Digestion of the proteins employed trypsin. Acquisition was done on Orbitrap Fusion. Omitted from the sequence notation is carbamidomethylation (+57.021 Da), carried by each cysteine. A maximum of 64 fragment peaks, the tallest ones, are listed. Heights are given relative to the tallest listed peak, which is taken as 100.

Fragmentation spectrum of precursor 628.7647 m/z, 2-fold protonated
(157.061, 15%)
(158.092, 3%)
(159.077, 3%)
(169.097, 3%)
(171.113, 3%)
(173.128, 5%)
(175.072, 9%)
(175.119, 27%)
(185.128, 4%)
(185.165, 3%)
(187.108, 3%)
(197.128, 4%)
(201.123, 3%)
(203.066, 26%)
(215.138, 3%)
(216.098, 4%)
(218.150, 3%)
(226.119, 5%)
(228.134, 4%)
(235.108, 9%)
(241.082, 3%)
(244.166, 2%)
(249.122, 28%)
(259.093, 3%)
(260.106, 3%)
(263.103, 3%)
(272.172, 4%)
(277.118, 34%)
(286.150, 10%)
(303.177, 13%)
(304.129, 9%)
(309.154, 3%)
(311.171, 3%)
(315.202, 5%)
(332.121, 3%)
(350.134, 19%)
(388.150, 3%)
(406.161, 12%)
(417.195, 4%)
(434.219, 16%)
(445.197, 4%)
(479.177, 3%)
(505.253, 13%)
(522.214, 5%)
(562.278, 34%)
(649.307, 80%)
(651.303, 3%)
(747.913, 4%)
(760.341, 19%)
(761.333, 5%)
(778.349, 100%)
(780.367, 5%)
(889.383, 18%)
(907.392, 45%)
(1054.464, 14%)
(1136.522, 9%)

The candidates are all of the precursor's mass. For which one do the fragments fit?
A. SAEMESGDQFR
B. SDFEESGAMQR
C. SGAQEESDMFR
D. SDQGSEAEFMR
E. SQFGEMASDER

SDFEESGAMQR, option B. The matched b and y ions number 2 for A, 12 for B, 2 for C, 4 for D and 2 for E.

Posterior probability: 99%
Peak assignments: 175.119 y1, 303.177 y2, 434.219 y3, 505.253 y4, 562.278 y5, 649.307 y6, 778.349 y7, 907.392 y8, 1054.464 y9, 203.066 b2, 350.134 b3, 479.177 b4, 158.092 y1-NH3, 286.150 y2-NH3, 417.195 y3-NH3, 760.341 y7-H2O, 889.383 y8-H2O, 445.197 y8-H2O^2+, 332.121 b3-H2O, 175.072 a2, 216.098 int SGA, 235.108 int DF-CO, 241.082 int EE-H2O, 249.122 int FE-CO, 259.093 int EE, 260.106 int MQ, 263.103 int DF, 277.118 int FE, 388.150 int FEE-H2O, 406.161 int FEE